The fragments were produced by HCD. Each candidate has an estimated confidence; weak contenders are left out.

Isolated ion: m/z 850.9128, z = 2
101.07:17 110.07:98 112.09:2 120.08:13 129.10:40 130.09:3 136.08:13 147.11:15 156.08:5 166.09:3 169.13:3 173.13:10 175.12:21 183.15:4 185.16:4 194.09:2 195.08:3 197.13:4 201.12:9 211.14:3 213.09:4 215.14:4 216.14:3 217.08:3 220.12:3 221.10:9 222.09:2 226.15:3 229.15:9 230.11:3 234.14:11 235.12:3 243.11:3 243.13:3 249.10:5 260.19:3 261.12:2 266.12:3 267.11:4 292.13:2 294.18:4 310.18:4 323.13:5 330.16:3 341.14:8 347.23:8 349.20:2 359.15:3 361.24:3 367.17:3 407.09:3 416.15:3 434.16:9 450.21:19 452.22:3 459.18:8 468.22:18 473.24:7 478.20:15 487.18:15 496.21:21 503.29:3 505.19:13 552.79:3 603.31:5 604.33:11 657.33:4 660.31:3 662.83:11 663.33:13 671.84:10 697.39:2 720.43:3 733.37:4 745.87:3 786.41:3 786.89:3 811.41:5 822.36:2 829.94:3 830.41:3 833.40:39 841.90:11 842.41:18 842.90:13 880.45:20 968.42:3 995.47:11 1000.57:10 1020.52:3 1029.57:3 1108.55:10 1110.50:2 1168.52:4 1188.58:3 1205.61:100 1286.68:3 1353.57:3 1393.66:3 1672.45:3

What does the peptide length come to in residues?
It has 14 residues.

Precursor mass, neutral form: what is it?
1699.811 Da. Working: subtract the proton mass 1.00728 from the m/z, then multiply by 2.

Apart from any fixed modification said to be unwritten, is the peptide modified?
None.

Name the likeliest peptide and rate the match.
ETQHPIDFETSLQR
Confidence: 99%

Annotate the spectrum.
| m/z | ion |
|---|---|
| 101.07 | Imm-Q |
| 110.07 | Imm-H |
| 112.09 | Imm-R-NH3 |
| 120.08 | Imm-F |
| 173.13 | internal-SL-CO |
| 175.12 | y1 |
| 183.15 | internal-PI-CO |
| 201.12 | internal-SL |
| 211.14 | internal-PI |
| 213.09 | b2-H2O |
| 230.11 | internal-TQ |
| 235.12 | internal-HP |
| 266.12 | internal-QH |
| 341.14 | b3-H2O |
| 359.15 | b3 |
| 367.17 | internal-TQH |
| 468.22 | a4 |
| 473.24 | internal-PIDF |
| 478.20 | b4-H2O |
| 496.21 | b4 |
| 503.29 | y4 |
| 603.31 | y10++ |
| 604.33 | y5 |
| 662.83 | y11-H2O++ |
| 663.33 | y11-NH3++ |
| 671.84 | y11++ |
| 733.37 | y6 |
| 786.41 | y13++ |
| 841.90 | parent-H2O++ |
| 842.41 | parent-NH3++ |
| 880.45 | y7 |
| 995.47 | y8 |
| 1108.55 | y9 |
| 1188.58 | y10-NH3 |
| 1205.61 | y10 |

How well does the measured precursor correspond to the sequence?
Against the calculated m/z of 850.9156, the error is -3.2 ppm.

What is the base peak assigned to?
The signal at m/z 1205.61 is annotated y10: the last 10 residues (PIDFETSLQR), charge 1+.

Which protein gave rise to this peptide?
PH and SEC7 domain-containing protein 3 (PSD3, Q9NYI0), residues 315 to 328.

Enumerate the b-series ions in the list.
b3 and b4.